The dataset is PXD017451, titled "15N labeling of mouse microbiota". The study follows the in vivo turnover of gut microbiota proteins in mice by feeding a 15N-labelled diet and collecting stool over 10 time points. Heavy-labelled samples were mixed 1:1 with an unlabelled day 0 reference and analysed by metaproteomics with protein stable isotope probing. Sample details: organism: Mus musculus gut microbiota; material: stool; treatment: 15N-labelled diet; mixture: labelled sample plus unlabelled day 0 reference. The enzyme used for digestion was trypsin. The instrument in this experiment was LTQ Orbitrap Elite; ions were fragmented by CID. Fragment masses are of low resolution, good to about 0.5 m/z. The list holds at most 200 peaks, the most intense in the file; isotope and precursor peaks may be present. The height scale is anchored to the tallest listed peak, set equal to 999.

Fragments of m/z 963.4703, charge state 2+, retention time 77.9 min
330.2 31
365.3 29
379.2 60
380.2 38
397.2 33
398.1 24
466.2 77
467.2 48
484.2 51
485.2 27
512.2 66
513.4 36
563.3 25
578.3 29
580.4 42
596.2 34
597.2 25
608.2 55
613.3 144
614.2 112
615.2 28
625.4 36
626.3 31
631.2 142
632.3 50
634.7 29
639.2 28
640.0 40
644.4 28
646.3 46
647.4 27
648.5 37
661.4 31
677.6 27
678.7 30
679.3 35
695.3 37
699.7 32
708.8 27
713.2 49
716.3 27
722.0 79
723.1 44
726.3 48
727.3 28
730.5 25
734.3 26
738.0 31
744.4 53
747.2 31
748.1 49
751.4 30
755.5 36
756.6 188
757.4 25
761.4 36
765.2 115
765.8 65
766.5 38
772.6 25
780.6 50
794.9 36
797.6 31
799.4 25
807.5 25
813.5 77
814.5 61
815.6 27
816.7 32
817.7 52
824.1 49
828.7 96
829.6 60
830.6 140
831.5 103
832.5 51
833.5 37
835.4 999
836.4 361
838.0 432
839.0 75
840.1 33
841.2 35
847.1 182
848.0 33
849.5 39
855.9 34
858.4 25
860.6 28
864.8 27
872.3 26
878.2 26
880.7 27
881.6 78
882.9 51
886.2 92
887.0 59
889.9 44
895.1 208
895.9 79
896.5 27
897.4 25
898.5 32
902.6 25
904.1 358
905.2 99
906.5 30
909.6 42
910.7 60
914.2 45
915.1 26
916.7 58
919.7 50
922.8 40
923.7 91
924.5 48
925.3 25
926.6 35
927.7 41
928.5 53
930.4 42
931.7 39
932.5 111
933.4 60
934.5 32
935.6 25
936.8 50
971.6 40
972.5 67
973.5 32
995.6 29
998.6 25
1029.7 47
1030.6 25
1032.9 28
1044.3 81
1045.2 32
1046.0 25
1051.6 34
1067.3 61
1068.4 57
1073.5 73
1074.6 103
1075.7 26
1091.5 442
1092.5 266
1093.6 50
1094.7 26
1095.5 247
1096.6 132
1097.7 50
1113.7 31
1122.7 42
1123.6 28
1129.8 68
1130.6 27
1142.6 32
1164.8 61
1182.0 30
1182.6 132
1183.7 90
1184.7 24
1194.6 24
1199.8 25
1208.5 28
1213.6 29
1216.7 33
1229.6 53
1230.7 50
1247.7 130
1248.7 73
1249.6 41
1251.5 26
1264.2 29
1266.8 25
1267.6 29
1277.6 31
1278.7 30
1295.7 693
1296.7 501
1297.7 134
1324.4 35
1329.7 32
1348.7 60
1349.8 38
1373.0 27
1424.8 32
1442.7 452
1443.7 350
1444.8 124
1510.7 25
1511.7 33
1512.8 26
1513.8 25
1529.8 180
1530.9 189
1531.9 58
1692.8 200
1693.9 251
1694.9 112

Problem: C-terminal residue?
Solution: Threonine, written T.

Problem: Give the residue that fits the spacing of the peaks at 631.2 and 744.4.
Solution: The spacing of 113.2 matches leucine or isoleucine (L/I), whose residue mass is 113.1.

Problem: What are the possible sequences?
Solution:
- TFTDLTRPYSIFSYNT - very high, 99%

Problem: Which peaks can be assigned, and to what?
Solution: y3-18 (379.2), y3 (397.2), y4-18 (466.2), y4 (484.2), b5 (578.3), y5-18 (613.3), y5 (631.2), y5 iso1 (632.3), b6-18 (661.4), b6 (679.3), y6 (744.4), y14-18^2 (830.6), b7 (835.4), b7 iso1 (836.4), b14^2 (847.1), b15^2 or y15-18^2 (904.1), b8 (932.5), b8 iso1 (933.4), y9-18 (1073.5), y9-17 (1074.6), y9-17 iso1 (1075.7), y9 (1091.5), y9 iso1 (1092.5), b9 (1095.5), b9 iso1 (1096.6), b10 (1182.6), b10 iso1 (1183.7), y10-18 (1229.6), y10-18 iso1 (1230.7), y10 (1247.7), y10 iso1 (1248.7), b11-18 (1277.6), b11 (1295.7), b11 iso1 (1296.7), y11 (1348.7), y11 iso1 (1349.8), b12-18 (1424.8), b12 (1442.7), b12 iso1 (1443.7), b13-18 (1511.7), b13 (1529.8), b13 iso1 (1530.9), b14 (1692.8), b14 iso1 (1693.9)